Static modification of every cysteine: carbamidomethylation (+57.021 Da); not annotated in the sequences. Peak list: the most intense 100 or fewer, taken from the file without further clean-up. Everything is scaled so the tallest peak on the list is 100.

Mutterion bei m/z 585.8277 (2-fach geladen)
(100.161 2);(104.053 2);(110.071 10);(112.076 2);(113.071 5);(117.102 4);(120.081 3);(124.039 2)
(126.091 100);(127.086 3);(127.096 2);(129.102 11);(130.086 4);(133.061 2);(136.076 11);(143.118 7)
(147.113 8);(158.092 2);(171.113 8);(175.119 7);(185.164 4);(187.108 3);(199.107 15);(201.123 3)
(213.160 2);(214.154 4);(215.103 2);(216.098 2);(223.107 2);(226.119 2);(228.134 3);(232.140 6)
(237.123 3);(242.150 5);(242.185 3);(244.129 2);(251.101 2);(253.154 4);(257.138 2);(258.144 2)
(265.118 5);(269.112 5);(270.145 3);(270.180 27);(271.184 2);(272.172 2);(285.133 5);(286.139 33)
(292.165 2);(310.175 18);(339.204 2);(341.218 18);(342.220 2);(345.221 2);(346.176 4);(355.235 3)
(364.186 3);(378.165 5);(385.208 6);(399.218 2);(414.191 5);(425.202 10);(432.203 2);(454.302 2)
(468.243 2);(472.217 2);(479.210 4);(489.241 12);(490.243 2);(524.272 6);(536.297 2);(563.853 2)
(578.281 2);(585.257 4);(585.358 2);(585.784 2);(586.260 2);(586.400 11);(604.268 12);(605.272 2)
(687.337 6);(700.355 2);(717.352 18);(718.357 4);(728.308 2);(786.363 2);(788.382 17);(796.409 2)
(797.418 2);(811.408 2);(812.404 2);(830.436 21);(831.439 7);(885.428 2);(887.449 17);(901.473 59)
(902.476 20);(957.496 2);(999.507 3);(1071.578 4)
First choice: VK[+42.0106]ALLDQEGR [99%]
PTMs: acetylation on K2
Elemental formula: C50H87N15O17
Theoretical neutral mass: 1169.6404 Da
Precursor mass error: +0.4 ppm
Bond coverage: 8 of 9
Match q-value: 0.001
Measured neutral mass: 1169.641 Da
Fragment ions:
* 126.09 = Imm-K(ac)-NH3
* 901.47 = y8
* 270.18 = b2
* 830.44 = y7
* 902.48 = y8 M+1
* 341.22 = b3
* 717.35 = y6
* 489.24 = y4
* 604.27 = y5
* 143.12 = Imm-K(ac)
* 175.12 = y1
* 831.44 = y7 M+1
* 232.14 = y2
* 718.36 = y6 M+1
* 253.15 = b2-NH3
* 1071.58 = y9
* 355.24 = int. K[+42.0106]AL
* 242.19 = a2
* 271.18 = b2 M+1
* 536.30 = y9++
* 605.27 = y5 M+1
* 472.22 = y4-NH3
* 454.30 = b4
* 127.10 = Imm-K(ac)-NH3 M+1
* 490.24 = y4 M+1
* 158.09 = y1-NH3
* 342.22 = b3 M+1

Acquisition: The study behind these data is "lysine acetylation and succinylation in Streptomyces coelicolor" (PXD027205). Derived from Streptomyces coelicolor. Recorded for this sample: strain: M145; material: mycelium cells; medium: TSB with 50 mM glucose; time: log phase, 2 days. Proteins were subjected to digestion with trypsin. The spectra come from Q Exactive HF-X, and fragmentation was by HCD.